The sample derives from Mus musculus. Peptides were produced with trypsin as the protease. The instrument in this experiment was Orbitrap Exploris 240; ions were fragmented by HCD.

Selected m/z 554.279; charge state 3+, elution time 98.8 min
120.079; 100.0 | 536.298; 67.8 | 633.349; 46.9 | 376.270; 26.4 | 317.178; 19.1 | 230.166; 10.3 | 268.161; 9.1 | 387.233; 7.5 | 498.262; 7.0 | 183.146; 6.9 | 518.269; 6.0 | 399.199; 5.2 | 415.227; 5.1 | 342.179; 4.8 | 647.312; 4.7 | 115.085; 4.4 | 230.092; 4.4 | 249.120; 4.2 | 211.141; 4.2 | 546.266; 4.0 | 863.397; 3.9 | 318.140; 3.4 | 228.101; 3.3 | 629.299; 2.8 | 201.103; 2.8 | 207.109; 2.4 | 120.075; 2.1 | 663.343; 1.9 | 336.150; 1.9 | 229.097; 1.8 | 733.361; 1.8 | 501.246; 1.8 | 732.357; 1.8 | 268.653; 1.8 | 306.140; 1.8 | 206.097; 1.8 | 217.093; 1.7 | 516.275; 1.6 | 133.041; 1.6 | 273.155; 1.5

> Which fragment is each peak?
120.079 = imm F, 536.298 = y(2), 633.349 = y(3), 376.270 = y(1), 317.178 = y(3)^2+, 230.166 = tag ion, 268.161 = internal-PLG, 183.146 = internal-PL-28, 518.269 = a(5), 399.199 = b(4), 415.227 = internal-PLGF, 342.179 = b(3), 647.312 = b(6), 249.120 = internal-FT, 211.141 = internal-PL, 546.266 = b(5), 863.397 = b(8)-18, 318.140 = internal-TFS-18, 629.299 = b(6)-18, 201.103 = a(2), 663.343 = internal-PLGFTF, 336.150 = internal-TFS, 229.097 = b(2), 268.653 = y(2)^2+, 306.140 = internal-GFT, 516.275 = internal-PLGFT, 133.041 = imm C(cam)

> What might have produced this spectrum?
MPLGFTFSFPC[Carbamidomethyl]K[TMT6plex]
Reliability: 0.99

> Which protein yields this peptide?
Hexokinase-1 (Hk1, P17710), residues 652 to 663.

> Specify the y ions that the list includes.
y1, y2 and y3.

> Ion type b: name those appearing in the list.
b2, b3, b4, b5 and b6.